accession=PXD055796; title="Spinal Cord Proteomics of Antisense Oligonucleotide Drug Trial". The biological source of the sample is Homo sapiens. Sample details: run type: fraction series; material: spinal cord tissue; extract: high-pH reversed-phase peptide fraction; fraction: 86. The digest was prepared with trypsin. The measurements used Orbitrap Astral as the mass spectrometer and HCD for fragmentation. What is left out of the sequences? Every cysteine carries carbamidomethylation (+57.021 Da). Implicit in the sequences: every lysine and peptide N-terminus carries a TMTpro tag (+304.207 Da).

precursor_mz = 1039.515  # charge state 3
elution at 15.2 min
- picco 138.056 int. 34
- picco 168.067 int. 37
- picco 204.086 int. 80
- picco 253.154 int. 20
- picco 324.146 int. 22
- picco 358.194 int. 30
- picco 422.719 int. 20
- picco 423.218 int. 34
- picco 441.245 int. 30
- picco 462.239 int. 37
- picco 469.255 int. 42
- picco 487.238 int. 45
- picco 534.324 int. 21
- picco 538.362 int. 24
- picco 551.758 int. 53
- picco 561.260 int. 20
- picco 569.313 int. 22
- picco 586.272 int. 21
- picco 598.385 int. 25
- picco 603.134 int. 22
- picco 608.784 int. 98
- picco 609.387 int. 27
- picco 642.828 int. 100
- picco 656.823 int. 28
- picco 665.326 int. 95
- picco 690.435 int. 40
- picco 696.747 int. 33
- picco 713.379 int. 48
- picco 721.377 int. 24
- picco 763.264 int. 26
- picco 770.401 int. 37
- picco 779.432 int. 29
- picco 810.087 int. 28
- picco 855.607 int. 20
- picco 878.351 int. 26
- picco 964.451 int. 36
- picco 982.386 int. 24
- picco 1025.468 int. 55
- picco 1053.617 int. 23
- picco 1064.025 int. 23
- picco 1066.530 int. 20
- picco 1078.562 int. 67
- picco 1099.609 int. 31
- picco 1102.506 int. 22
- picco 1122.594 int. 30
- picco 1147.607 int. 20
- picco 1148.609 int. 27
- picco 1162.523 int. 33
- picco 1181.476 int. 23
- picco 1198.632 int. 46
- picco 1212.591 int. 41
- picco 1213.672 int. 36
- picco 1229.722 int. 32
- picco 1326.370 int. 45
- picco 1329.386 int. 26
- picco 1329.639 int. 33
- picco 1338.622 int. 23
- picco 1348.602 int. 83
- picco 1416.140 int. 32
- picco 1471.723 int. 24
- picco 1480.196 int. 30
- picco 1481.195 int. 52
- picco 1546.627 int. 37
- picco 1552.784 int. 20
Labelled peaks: b3 2+ at 358.194, b4 2+ at 422.719, b5 2+ at 487.238, b6 2+ at 551.758, b7 2+ at 608.784, b8 2+ at 665.326, y8 at 1025.468, y17-NH3 2+ at 1064.025, b6 at 1102.506, y9 at 1162.523, b8 at 1329.639, y10 at 1348.602, b21 2+ at 1471.723, b10-H2O at 1552.784
Proposed sequence: HLCEEENLLQVVWHSMQDEFIR (90%)
Mods: only the fixed ones
Cleavages seen: 10 of 21
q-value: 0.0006
Protein match: Exocyst complex component 1 (EXOC1, Q9NV70)
Location: 835-856
Order not shown by the fragments: H1-C3, L9-V12, S15-I21